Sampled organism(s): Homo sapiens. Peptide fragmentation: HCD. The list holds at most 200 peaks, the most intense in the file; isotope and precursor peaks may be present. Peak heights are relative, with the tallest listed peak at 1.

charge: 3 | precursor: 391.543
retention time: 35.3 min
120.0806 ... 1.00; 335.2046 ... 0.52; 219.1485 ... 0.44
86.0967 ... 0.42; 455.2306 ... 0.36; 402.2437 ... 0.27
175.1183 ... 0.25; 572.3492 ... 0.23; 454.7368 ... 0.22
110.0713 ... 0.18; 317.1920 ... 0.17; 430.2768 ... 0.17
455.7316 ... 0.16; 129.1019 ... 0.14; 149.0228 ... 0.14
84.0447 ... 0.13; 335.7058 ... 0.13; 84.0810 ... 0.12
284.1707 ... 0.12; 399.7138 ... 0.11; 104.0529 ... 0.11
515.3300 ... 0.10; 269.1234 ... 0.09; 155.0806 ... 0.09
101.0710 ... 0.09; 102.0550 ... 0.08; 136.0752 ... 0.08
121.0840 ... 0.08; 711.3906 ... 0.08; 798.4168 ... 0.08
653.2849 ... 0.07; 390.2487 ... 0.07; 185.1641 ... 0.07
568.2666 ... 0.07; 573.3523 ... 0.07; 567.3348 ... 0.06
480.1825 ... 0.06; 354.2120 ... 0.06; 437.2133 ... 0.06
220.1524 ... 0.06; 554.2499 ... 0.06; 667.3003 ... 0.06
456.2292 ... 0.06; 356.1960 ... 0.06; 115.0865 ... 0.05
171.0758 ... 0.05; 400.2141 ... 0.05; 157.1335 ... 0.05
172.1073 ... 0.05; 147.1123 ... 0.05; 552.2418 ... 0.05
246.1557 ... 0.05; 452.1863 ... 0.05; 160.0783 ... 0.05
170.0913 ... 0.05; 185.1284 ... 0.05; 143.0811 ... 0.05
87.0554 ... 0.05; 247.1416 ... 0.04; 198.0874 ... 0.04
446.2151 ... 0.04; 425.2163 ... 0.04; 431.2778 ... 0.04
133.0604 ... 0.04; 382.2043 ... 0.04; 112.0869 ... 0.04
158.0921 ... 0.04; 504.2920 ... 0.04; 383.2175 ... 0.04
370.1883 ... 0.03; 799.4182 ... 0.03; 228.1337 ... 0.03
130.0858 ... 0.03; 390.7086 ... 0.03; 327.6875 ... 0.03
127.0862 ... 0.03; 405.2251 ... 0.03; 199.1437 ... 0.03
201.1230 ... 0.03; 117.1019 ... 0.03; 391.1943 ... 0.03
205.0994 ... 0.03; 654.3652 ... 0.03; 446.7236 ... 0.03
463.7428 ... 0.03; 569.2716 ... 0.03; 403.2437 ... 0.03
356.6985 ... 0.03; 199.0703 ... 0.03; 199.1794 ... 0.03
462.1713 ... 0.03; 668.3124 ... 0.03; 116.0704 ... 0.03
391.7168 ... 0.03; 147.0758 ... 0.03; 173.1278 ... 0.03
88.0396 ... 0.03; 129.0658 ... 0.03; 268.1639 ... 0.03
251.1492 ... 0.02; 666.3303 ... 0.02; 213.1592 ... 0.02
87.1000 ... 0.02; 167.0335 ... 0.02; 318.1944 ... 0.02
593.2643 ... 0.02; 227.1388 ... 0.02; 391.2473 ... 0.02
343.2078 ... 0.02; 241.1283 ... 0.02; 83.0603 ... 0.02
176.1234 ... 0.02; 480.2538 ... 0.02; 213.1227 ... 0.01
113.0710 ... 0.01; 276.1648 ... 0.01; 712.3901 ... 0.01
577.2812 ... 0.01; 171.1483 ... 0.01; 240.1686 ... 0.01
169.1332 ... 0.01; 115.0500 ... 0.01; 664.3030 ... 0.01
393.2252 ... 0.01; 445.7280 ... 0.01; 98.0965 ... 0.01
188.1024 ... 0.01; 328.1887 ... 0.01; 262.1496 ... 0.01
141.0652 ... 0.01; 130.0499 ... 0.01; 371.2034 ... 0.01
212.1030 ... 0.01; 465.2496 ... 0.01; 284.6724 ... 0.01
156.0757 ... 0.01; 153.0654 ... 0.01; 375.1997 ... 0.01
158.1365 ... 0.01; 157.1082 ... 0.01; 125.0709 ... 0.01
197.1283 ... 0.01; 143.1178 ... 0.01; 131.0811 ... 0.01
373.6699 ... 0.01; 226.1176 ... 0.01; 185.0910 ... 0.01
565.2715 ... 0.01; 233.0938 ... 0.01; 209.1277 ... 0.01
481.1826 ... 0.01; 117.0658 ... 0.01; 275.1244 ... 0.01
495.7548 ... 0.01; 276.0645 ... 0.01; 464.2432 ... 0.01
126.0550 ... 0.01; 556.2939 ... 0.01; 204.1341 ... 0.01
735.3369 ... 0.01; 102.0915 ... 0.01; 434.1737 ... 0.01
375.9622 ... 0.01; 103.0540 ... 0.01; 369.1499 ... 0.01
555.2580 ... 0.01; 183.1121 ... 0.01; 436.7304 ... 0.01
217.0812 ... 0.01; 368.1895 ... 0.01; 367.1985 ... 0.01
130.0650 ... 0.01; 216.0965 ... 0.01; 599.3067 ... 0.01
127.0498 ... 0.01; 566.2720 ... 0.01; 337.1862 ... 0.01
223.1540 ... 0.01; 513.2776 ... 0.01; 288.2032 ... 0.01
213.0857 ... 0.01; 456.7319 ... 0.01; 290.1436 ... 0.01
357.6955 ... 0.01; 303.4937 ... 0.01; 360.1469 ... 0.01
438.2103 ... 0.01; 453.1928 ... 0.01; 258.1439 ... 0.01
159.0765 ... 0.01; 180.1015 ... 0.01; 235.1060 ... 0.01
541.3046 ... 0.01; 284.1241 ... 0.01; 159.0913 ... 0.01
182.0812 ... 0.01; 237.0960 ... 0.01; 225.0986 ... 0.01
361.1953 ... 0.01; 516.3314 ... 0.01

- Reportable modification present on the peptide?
  The answer is no.

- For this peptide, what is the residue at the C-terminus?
  R = arginine.

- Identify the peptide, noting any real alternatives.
  FVQSGSHLAAR
Match probability: 0.99
Next best: none close

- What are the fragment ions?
  84.04 imm(Q-NH3)
86.10 imm(L/I)
87.10 imm(L/I)+i
101.07 imm(Q)
110.07 imm(H)
112.09 imm(R-NH3)
115.09 int. AA-CO
120.08 imm(F)
121.08 imm(F)+i
143.08 int. AA
157.11 y1-H2O
157.13 int. LA-CO
158.09 y1-NH3
158.14 int. LA-CO+i
175.12 y1
176.12 y1+i
185.13 int. LA
188.10 int. QS-CO
198.09 int. QS-H2O
216.10 int. QS
219.15 a2
220.15 a2+i
223.15 int. HL-CO
225.10 int. SH
228.13 int. VQ
246.16 y2
247.14 b2
251.15 int. HL
284.17 y5^2
284.67 y5^2+i
317.19 y3
318.19 y3+i
327.69 y6^2
328.19 y6^2+i
356.20 y7^2
356.70 y7^2+i
369.15 int. SGSH
375.20 b3
393.23 int. HLAA
399.71 y8^2
400.21 y8^2+i
430.28 y4
431.28 y4+i
454.74 y9-H2O^2
455.23 b9-H2O^2
455.73 b9-H2O^2+i
456.23 b9-H2O^2+2i
456.73 b9-H2O^2+3i
463.74 y9^2
464.24 y9^2+i
513.28 y10^2
567.33 y5
654.37 y6
711.39 y7
712.39 y7+i
798.42 y8
799.42 y8+i